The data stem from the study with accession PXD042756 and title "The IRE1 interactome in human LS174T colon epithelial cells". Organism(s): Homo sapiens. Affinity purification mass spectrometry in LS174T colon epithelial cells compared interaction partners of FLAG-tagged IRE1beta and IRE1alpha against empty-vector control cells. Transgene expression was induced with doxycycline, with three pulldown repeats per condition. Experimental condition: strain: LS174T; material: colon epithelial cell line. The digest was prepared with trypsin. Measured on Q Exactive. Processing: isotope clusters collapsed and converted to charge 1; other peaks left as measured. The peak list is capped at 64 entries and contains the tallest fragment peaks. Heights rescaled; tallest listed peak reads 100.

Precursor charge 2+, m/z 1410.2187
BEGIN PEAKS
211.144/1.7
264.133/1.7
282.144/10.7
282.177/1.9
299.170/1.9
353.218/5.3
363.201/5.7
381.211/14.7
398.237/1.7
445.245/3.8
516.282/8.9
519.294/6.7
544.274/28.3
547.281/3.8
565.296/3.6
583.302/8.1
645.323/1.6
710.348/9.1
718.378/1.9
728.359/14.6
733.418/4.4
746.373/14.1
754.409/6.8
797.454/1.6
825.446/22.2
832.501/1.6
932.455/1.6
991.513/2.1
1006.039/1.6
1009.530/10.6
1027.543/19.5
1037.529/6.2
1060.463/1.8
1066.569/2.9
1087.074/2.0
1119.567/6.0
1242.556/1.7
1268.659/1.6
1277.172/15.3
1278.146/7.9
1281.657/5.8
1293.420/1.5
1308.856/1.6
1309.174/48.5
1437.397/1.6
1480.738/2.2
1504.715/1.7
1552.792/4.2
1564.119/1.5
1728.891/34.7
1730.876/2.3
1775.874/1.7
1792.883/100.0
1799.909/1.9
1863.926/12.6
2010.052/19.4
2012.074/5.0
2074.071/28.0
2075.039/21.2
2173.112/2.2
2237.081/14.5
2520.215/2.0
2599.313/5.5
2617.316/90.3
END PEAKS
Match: TTPPSVYPLAPGSAAQTNSM[+15.9949]VTLGCLVK (confidence 90%)
Chemical formula: C123H203N31O40S2; Theoretical neutral mass: 2818.4245 Da; Error: -0.6 ppm; Explained intensity: 77%; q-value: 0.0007; Order not fixed by the main ion series: P3-V6, P8-L9, P11-S13, A15-Q16, T17-N18, S19-M20, T22-L23, G24-K28
Annotation:
519.29: y5
733.42: y7
832.50: y8
1066.57: y10
1281.66: y12
1480.74: y14
1792.88: y18
1863.93: y19
932.46: y19(2+)
2074.07: y21
1037.53: y21(2+)
2617.32: y26
1309.17: y26(2+)
583.30: b6
746.37: b7
1027.54: b10
1268.66: b13
445.25: y4-17
1728.89: y18-64
1775.87: y18-17
2010.05: y21-64
2173.11: y22-64
2599.31: y26-18
1277.17: y26-64(2+)
282.14: b3-18
565.30: b6-18
728.36: b7-18
1009.53: b10-18
718.38: a7
211.14: int PL
381.21: int PPSV
544.27: int PPSVY